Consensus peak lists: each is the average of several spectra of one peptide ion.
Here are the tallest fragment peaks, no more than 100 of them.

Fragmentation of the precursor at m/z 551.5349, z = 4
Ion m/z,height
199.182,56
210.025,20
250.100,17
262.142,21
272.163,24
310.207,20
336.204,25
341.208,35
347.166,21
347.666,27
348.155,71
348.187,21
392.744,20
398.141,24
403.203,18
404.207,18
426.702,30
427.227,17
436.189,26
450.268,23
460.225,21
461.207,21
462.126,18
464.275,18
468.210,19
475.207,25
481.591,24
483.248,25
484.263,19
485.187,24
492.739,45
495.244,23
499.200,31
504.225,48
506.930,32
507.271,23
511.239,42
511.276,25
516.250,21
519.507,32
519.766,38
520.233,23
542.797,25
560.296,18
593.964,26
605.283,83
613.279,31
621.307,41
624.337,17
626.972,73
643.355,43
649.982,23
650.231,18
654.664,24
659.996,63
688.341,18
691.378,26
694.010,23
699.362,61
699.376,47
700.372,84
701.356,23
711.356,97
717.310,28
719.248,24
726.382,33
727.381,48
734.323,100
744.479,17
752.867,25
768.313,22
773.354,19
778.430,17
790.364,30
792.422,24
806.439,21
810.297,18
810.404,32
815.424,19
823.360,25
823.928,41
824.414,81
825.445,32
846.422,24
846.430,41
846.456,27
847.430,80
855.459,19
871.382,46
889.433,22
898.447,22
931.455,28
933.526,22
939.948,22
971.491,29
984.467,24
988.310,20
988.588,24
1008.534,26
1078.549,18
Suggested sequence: AGPVTMEHVLLALHETEAER
Probability correct: 0.99
Formula: C95H155N27O31S
Monoisotopic mass: 2202.1103 Da
Share of listed intensity explained: 30%
Bond coverage: 12 of 19
Peak assignments: 734.323 (y6); 711.356 (y19+++); 605.283 (y5); 626.972 (y16+++); 659.996 (y17+++); 504.225 (y4); 871.382 (y7); 492.739 (y8++); 823.928 (y14++); 519.766 (y18++++ isotope); 726.382 (b14-H2O++); 519.507 (y18++++); 717.310 (y6-NH3); 931.455 (y16-NH3++); 436.189 (y7++); 823.360 (b8); 984.467 (y8); 398.141 (int MEH); 495.244 (y17++++); 939.948 (y16++); 889.433 (y15++); 815.424 (y14-NH3++)

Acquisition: Species of origin: Zea mays. Ion dissociation was performed by CID.